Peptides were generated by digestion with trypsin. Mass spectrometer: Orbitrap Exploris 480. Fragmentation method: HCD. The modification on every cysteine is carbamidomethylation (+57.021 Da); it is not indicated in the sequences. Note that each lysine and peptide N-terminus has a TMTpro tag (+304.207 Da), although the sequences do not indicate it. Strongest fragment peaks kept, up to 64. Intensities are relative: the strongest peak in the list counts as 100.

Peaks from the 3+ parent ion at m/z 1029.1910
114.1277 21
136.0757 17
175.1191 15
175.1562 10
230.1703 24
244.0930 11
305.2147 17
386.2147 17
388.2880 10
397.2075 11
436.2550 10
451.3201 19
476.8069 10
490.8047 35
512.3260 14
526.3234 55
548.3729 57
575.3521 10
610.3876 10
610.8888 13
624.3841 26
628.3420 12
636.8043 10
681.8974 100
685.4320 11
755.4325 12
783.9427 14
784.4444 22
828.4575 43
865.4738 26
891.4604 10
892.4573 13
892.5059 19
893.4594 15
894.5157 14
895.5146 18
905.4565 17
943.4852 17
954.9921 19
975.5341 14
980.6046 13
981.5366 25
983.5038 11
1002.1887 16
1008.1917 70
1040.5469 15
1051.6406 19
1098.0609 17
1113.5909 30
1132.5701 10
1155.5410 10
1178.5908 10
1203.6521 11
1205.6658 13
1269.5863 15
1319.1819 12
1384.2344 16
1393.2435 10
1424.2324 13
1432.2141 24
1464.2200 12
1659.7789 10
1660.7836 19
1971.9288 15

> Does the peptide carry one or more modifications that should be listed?
Yes, the peptide bears phosphorylation on Y10 and oxidation on M20.

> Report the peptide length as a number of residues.
21 residues.

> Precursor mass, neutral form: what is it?
Evaluating 3 × (m/z − 1.00728) gives 3084.551 Da.

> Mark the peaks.
y1 +R 175.1191
y7 892.4573
b3 +NEK 980.6046
b3^2 490.8047
b4 +A 1051.6406
b4^2 526.3234
b6^2 +PV 624.3841
b7^2 +D 681.8974
b8^2 +F 755.4325
b9^2 +G 783.9427
b10^2 +Y[Phospho] 905.4565
b11^2 +V 954.9921
b12^2 +G 983.5038
y3-CH4SO 386.2147
y5-CH4SO 628.3420
y7-CH4SO 828.4575
y8-CH4SO 943.4852
y10-CH4SO 1113.5909
y14-CH4SO 1659.7789
b15-NH3^2 1132.5701
imm Y 136.0757
cleaved tag 305.2147
b9^2 iso1 784.4444
y14-CH4SO iso1 1660.7836

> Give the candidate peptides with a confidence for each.
NEKAPVDFGY[Phospho]VGIDSILEQM[Oxidation]R (0.99)

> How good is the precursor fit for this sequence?
Error in ppm: +0.8 (calculated m/z 1029.1902).

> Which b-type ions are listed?
b3, b4, b6, b7, b8, b9, b10, b11 and b12.